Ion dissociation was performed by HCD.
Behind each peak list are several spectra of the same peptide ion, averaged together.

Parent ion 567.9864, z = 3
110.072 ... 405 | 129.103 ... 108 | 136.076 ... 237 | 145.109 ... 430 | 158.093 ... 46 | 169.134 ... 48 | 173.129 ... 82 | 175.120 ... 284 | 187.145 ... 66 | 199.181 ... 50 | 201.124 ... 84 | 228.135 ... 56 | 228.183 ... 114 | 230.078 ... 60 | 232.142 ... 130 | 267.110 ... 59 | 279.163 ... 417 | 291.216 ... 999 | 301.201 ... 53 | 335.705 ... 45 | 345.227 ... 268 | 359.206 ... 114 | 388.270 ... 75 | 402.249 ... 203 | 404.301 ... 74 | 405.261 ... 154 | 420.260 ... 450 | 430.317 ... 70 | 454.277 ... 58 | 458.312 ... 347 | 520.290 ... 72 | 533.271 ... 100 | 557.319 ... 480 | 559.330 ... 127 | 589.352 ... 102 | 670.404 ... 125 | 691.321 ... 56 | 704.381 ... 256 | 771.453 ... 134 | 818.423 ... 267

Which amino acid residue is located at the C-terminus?
Residue: lysine (K).

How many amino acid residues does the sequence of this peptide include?
12 residues long.

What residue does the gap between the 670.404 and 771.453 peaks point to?
The peaks are 101.049 apart, matching threonine (T) with residue mass 101.048.

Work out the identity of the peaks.
291.22 [y1]; 420.26 [y2]; 557.32 [y3]; 279.16 [y3 2+]; 670.40 [y4]; 335.71 [y4 2+]; 771.45 [y5]; 232.14 [b1]; 345.23 [b2]; 458.31 [b3]; 589.35 [b4]; 704.38 [b5]; 818.42 [b6]; 402.25 [y2-H2O]; 430.32 [a3]; 228.14 [int(NI)]; 230.08 [int(DN)]; 267.11 [int(HE)]; 110.07 [imm(H)]; 145.11 [whole tag]

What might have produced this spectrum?
* [iTRAQ4plex]-SILMDNITIHEK[iTRAQ4plex] (99%)

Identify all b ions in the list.
b1, b2, b3, b4, b5 and b6.

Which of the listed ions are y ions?
y1, y2, y3, y4 and y5.

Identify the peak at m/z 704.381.
The ion b5 accounts for m/z 704.381: the first 5 residues (SILMD), charge 1+.